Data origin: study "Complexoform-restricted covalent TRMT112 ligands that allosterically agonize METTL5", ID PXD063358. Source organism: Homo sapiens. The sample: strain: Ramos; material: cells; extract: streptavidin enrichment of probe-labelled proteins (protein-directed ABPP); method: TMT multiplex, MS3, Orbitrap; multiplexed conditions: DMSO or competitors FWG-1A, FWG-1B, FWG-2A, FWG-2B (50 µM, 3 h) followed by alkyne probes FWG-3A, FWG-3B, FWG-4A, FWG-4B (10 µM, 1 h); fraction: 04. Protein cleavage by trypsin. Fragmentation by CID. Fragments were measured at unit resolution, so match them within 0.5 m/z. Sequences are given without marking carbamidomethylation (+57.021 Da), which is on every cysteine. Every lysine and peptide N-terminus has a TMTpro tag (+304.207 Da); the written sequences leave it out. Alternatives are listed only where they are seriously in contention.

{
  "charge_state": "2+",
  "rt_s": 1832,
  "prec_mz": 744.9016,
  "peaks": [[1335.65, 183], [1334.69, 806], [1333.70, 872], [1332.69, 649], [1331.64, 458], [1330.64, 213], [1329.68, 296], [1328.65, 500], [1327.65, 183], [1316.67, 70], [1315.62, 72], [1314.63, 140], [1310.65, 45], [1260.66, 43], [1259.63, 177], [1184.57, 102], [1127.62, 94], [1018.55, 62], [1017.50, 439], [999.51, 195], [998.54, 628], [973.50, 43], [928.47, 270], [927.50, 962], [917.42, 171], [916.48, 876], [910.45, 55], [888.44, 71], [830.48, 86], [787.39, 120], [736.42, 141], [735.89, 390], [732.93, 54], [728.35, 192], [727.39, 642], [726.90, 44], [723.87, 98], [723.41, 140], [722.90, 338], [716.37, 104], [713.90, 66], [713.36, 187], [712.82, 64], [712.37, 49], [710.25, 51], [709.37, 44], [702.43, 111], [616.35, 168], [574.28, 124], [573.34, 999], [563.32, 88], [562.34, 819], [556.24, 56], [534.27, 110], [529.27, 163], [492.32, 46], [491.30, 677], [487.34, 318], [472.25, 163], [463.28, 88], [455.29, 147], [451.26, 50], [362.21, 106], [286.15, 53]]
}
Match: GEAPGAETPSLR
Conf.: confident
PTMs: only the fixed ones
Molecular formula: C57[13C]7H106N16[15N]2O22
Calculated mass: 1487.7905 Da
Matched intensity: 51%
Cleavages seen: 9 of 11
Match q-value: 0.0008
Protein: Transmembrane and ubiquitin-like domain-containing protein 1 (TMUB1, Q9BVT8)
Protein positions: 64-75
Observed mass: 1487.789 Da
Matched peaks:
| m/z | ion |
|---|---|
| 362.21 | b1 |
| 455.29 | y4-NH3 or y9-H2O(2+) |
| 463.28 | a2 |
| 472.25 | y4 |
| 491.30 | b2 |
| 492.32 | b2 isotope |
| 534.27 | a3 |
| 556.24 | y5-NH3 |
| 562.34 | b3 |
| 563.32 | b3 isotope |
| 573.34 | y5 |
| 574.28 | y5 isotope |
| 702.43 | y6 |
| 716.37 | b5 |
| 735.89 | precursor-H2O(2+) |
| 787.39 | b6 |
| 830.48 | y8 |
| 888.44 | a7 |
| 910.45 | y9-NH3 |
| 916.48 | b7 |
| 917.42 | b7 isotope |
| 927.50 | y9 |
| 928.47 | y9 isotope |
| 998.54 | y10 |
| 1017.50 | b8 |
| 1018.55 | b8 isotope |
| 1127.62 | y11 |
| 1314.63 | b11 |
| 1315.62 | b11 isotope |